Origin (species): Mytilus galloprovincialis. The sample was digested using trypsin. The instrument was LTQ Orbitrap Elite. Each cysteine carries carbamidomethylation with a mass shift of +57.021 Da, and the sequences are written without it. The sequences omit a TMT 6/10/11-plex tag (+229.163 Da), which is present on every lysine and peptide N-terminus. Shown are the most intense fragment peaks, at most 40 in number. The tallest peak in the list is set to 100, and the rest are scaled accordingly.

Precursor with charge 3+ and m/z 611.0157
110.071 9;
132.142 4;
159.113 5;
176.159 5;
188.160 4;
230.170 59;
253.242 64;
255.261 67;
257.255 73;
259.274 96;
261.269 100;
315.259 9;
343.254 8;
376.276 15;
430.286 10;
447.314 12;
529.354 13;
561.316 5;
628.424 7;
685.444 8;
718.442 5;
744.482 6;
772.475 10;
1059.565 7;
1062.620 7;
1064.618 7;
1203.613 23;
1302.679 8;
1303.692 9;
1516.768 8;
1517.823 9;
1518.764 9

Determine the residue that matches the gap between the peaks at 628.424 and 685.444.
It works out to 57.020, which fits glycine (G) (residue mass 57.021).

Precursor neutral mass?
1830.025 Da, which is the difference m/z − 1.00728 multiplied by 3.

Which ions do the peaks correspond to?
230.170: whole tag | 315.259: a(1) | 343.254: b(1) | 376.276: y(1) | 430.286: b(2) | 447.314: y(2) | 529.354: b(3) | 628.424: b(4) | 685.444: b(5) | 718.442: y(4) | 744.482: a(6) | 772.475: b(6) | 1059.565: y(7) | 1203.613: y(9) | 1302.679: y(10) | 1303.692: y(10) M+1

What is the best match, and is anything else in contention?
LSVVGSPEDDRAK
Posterior probability: 99%
Competing matches: none in contention